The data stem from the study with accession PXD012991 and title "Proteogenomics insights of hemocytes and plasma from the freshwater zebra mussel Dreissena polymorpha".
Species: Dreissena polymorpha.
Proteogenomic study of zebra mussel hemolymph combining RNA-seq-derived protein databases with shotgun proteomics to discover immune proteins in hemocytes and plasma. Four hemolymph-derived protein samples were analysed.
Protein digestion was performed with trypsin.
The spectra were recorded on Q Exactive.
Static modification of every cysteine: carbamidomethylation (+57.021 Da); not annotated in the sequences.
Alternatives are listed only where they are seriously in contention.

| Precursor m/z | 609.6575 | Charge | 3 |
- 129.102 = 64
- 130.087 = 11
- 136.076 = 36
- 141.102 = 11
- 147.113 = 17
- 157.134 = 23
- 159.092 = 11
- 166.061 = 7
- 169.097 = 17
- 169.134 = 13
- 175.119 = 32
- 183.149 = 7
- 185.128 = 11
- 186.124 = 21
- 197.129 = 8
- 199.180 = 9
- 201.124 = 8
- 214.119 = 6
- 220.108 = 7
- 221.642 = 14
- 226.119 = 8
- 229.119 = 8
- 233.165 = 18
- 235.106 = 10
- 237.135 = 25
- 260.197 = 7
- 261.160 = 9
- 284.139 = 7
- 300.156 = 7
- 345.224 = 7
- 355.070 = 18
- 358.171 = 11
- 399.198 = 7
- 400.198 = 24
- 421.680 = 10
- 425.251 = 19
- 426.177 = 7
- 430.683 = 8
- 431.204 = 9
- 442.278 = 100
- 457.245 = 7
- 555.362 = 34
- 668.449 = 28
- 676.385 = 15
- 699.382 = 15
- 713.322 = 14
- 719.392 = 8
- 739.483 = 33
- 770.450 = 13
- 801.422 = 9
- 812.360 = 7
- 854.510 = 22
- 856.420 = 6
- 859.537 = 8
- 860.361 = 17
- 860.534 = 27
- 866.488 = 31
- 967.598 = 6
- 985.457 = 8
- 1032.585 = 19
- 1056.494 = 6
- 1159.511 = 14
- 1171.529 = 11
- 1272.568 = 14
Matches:
1) VHYPSEM(ox)LDALIPAVR (confidence 90%)
Formula: C82H131N21O24S
Precursor error: +6.0 ppm
Backbone bonds with an ion: 11 of 15
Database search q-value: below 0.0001
Protein: Aminopeptidase (DPMN_188354, A0A9D4DQQ9)
Location: 630-645
Species: Dreissena polymorpha
Measured neutral mass: 1825.951 Da
Residues the ladder does not order: V1-H2, P4-E6, A14-V15
Peak labels:
ion	m/z
y1	175.12
y3	345.22
y4	442.28
y4^2	221.64
y5	555.36
y6	668.45
y7	739.48
y8	854.51
y9	967.60
b2	237.14
b3	400.20
b6	713.32
b7	860.36
b7^2	430.68
b10	1159.51
y4-NH3	425.25
b7-H2O^2	421.68
internal PA-CO	141.10
internal AL-CO	157.13
internal PA	169.10
internal AL	185.13
internal LD-CO	201.12
internal LD	229.12
internal LDA	300.16
immonium Y	136.08